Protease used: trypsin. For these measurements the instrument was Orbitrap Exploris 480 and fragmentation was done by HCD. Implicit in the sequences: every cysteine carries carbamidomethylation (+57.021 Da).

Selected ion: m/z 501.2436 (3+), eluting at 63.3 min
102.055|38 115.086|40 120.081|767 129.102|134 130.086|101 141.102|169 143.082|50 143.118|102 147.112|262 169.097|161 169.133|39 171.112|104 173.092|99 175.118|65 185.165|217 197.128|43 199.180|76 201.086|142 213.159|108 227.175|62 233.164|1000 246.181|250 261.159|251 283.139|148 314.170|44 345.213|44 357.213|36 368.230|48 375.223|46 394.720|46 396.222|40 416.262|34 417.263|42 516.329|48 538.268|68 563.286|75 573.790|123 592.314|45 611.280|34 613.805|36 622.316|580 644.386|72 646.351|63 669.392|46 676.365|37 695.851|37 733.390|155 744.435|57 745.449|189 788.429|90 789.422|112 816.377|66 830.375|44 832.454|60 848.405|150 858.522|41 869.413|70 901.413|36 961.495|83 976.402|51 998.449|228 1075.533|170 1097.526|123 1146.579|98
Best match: AEIIVCADNFHGR
Posterior probability: 0.90
Alternatives: none found
PTMs: only the fixed ones
Monoisotopic mass: 1500.7143 Da
Share of listed intensity explained: 16%
Labelled peaks: 102.055 [imm(E)] | 120.081 [imm(F)] | 173.092 [a2] | 175.118 [y1] | 201.086 [b2] | 314.170 [b3] | 816.377 [y7] | 976.402 [y8]
Looks chimeric with: IFPANLSDRDEVK (3+, m/z 501.93): 147.112 [y1] | 246.181 [y2] | 261.159 [b2] | 375.223 [y3] | 646.351 [y5] | 848.405 [y7] | 961.495 [y8] | 1075.533 [y9] | 1146.579 [y10]